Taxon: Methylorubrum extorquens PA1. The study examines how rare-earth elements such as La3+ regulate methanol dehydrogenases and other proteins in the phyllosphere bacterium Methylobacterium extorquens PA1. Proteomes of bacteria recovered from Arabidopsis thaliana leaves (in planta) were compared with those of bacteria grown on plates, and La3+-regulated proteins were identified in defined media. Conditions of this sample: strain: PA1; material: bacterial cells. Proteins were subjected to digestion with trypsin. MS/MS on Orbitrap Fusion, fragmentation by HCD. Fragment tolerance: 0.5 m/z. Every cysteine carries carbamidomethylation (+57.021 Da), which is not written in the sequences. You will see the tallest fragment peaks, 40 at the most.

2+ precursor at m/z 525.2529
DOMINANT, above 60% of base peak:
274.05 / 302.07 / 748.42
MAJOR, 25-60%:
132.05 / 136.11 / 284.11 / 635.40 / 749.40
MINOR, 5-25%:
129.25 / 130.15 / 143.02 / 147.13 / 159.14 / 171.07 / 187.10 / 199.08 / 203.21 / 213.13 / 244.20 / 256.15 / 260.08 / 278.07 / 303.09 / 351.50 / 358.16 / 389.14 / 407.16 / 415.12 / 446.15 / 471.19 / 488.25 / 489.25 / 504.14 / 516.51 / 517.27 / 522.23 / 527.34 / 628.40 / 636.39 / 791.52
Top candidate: DWIIDEMK [99%]
Mods: none | Calculated mass: 1048.4899 Da | Error: +1.3 ppm | Explained intensity: 58% | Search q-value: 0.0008 | From protein: NADH-quinone oxidoreductase subunit F (nuoF, A0AAX3WMA2) | Protein's organism: Methylorubrum extorquens | Residues the ladder does not order: D1-W2
Peak annotations:
147.13,y1
159.14,immonium W
260.08,y2-H2O
274.05,a2
278.07,y2
284.11,b2-H2O
302.07,b2
407.16,y3
415.12,b3
516.51,p-H2O 2+
522.23,y4
635.40,y5
636.39,y5 M+1
748.42,y6
749.40,y6 M+1